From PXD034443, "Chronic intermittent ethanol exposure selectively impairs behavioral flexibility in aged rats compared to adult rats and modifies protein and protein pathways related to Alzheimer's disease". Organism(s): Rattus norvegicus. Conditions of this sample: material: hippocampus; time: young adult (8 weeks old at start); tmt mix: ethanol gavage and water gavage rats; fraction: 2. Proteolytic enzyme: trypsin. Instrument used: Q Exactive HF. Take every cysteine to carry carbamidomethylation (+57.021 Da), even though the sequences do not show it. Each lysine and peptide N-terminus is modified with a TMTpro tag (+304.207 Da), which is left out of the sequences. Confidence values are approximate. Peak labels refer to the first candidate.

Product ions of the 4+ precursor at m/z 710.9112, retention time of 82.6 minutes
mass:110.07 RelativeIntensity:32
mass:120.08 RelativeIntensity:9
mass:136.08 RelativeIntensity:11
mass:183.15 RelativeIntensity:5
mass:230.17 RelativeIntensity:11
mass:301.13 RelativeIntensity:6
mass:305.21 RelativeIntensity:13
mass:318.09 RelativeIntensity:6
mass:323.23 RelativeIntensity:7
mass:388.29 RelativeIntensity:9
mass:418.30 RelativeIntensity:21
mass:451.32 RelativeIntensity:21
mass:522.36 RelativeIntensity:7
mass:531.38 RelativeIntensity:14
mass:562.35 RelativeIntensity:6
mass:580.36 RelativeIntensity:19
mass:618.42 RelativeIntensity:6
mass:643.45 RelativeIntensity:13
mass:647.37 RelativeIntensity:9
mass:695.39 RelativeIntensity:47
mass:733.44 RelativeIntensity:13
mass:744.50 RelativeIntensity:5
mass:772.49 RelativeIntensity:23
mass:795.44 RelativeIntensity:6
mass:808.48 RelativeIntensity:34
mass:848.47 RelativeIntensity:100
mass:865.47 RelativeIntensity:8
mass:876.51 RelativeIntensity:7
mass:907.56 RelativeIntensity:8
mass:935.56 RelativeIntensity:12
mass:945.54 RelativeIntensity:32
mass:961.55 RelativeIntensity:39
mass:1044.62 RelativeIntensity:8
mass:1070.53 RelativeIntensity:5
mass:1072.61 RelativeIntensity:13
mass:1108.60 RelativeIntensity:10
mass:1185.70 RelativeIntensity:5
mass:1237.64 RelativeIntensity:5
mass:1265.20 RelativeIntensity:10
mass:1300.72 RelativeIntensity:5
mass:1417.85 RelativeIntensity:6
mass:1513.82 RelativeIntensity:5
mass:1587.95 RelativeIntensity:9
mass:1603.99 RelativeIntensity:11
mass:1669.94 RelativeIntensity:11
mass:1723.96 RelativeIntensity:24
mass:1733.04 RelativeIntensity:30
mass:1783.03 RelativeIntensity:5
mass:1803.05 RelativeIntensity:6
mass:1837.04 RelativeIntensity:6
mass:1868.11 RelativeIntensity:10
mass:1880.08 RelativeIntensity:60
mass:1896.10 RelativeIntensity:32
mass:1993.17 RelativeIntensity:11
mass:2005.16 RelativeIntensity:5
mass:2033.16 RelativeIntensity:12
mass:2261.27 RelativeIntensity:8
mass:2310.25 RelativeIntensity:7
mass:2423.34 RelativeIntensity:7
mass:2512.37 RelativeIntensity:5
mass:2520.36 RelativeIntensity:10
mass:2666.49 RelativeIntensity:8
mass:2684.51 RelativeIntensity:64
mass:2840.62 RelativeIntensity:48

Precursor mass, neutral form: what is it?
Using (m/z − 1.00728) × 4, the mass is 2839.616 Da.

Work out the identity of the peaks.
110.07 = immonium H; 136.08 = immonium Y; 301.13 = YH internal; 305.21 = tag ion; 318.09 = SDD internal; 418.30 = b_1; 451.32 = y_1; 531.38 = b_2; 562.35 = y_2-H2O; 580.36 = y_2; 618.42 = b_3; 643.45 = PIK internal; 695.39 = y_3; 733.44 = b_4; 772.49 = PIKE internal; 808.48 = y_4; 848.47 = b_5; 935.56 = PIKEY internal; 945.54 = y_5; 961.55 = b_6; 1072.61 = PIKEYH internal; 1108.60 = y_6; 1237.64 = y_7; 1603.99 = b_9; 1669.94 = y_8; 1733.04 = b_10; 1783.03 = y_9; 1868.11 = a_11; 1880.08 = y_10; 1896.10 = b_11; 1993.17 = y_11; 2005.16 = a_12; 2033.16 = b_12; 2261.27 = b_14; 2310.25 = y_14; 2423.34 = y_15; 2840.62 = precursor

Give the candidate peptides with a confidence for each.
ILSDDIPIKEYHIDEK
Estimated confidence: 0.99

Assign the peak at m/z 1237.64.
That's y_7 at m/z 1237.64, in other words the last 7 residues (EYHIDEK), charge 1+.

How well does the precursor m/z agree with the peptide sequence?
Referenced to the computed m/z of 710.9111, the error is +0.1 ppm.

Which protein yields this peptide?
UV excision repair protein RAD23 (Rad23a, A6IY71), residues 54 to 69.